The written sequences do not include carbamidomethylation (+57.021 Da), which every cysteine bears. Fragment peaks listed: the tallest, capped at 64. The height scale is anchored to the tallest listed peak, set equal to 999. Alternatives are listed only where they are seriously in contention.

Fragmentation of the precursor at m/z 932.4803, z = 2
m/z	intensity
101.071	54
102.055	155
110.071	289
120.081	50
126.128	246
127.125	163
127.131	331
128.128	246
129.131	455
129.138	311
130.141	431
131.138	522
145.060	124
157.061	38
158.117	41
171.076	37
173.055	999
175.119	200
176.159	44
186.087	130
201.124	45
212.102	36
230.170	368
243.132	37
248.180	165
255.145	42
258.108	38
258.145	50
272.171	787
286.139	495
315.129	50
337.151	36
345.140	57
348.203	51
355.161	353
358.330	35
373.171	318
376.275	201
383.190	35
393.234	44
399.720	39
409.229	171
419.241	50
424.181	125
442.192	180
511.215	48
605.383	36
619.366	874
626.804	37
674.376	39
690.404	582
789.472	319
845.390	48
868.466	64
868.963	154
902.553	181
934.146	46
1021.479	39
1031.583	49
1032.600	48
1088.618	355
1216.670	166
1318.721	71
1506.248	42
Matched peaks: 175.12 = y1 +R, 272.17 = y2 +P, 409.23 = y3 +H, 619.37 = y5 +PL, 690.40 = y6 +A, 789.47 = y7 +V, 902.55 = y8 +L, 1088.62 = y10 +GE, 1216.67 = y11 +Q, 173.06 = b1 +(carb)-E, 286.14 = b2 +L, 373.17 = b3 +S, 255.15 = y2-NH3, 355.16 = b3-H2O, 442.19 = b4-H2O, 145.06 = a1, 258.15 = a2, 186.09 = int QG, 201.12 = int LS, 243.13 = int EL, 315.13 = int QGE, 348.20 = int PLH, 419.24 = int APLH, 101.07 = Q immonium, 102.06 = E immonium, 110.07 = H immonium
Proposed peptides:
1) (carb)-ELSSSTQGELVAPLHPR: 99%
Chemical formula: C79H130N24O28 | Monoisotopic mass: 1862.9486 Da | Cleavages seen: 12 of 16 | Species: Homo sapiens | Neutral mass: 1862.946 Da | Stretches of unproven order: S4-T6, G8-E9, P13-L14

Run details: In terms of species, the sample is from Homo sapiens. Recorded for this sample: strain: U1810; material: lung cancer cell line cells; time: 32 h after transfection; method: TMT-10plex, HiRIEF, Q Exactive. Protease for the digest: trypsin. MS2 fragmentation method: HCD.